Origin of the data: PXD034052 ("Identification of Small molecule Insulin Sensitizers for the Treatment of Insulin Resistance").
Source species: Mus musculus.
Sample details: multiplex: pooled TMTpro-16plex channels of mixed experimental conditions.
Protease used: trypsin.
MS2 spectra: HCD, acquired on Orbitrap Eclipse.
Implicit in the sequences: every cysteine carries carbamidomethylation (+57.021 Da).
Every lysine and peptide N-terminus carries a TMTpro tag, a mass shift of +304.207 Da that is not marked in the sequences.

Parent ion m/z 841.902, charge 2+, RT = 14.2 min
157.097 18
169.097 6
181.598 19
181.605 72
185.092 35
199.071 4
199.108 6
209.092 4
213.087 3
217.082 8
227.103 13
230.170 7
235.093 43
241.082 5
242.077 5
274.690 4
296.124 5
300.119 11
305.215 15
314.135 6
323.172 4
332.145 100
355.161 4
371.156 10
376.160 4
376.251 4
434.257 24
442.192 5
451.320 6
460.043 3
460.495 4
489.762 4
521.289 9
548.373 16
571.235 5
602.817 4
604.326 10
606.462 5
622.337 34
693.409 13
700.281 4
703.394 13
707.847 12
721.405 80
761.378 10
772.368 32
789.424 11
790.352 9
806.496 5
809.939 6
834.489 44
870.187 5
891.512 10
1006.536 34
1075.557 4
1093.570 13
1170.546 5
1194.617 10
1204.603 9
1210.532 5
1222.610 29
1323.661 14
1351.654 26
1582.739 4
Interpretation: ESTVLGDSEEPSE
Estimated confidence: 0.99
Alternatives: none found
Elemental formula: C63[13C]7H112N14[15N]2O31 | Share of listed intensity explained: 66% | From protein: Rab proteins geranylgeranyltransferase component A 1 (Chm, Q9QXG2) | Organism: Mus musculus | Order not fixed by the main ion series: S12-E13
Explained peaks: 235.09 [y2 +SE], 332.15 [y3 +P], 434.26 [b1 +E], 521.29 [b2 +S], 622.34 [b3 +T], 721.41 [b4 +V], 834.49 [b5 +L], 891.51 [b6 +G], 1006.54 [b7 +D], 1093.57 [b8 +S], 1222.61 [b9 +E], 1351.65 [b10 +E], 217.08 [y2-H2O], 314.14 [y3-H2O], 604.33 [b3-H2O], 703.39 [b4-H2O], 1075.56 [b8-H2O], 1204.60 [b9-H2O], 693.41 [a4], 806.50 [a5], 1194.62 [a9], 1323.66 [a10], 157.10 [int PS-CO], 185.09 [int PS], 199.11 [int EP-CO], 209.09 [int EP-H2O], 227.10 [int EP], 305.22 [whole tag]